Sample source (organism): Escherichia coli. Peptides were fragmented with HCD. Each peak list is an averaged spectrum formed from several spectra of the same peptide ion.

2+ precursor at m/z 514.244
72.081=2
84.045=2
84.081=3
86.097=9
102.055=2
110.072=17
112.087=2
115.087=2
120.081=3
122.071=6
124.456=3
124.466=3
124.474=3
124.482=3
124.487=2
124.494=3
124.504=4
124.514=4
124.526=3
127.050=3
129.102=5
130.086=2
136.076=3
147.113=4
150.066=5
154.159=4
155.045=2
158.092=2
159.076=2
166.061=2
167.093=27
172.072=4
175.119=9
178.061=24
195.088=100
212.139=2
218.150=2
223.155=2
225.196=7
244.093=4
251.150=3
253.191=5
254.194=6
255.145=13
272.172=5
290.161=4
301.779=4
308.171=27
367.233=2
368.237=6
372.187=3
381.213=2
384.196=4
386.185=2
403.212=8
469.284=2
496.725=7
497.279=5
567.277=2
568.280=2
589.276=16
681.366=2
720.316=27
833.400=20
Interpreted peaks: 175.119 y1, 272.172 y2, 403.212 y3, 589.276 y5, 720.316 y6, 833.400 y7, 195.088 b2, 308.171 b3, 158.092 y1-NH3, 255.145 y2-NH3, 386.185 y3-NH3, 290.161 b3-H2O, 167.093 a2, 223.155 int HL-CO, 251.150 int HL, 84.045 imm E-H2O, 86.097 imm L/I, 102.055 imm E, 110.072 imm H, 112.087 imm R-NH3
Proposed peptide: GHLMGEMPR (prob. 99%)
Mods: none
Molecular formula: C42H70N14O12S2
Calculated mass: 1026.4739 Da
Matched intensity: 64%
Order not shown by the fragments: G1-H2, G5-E6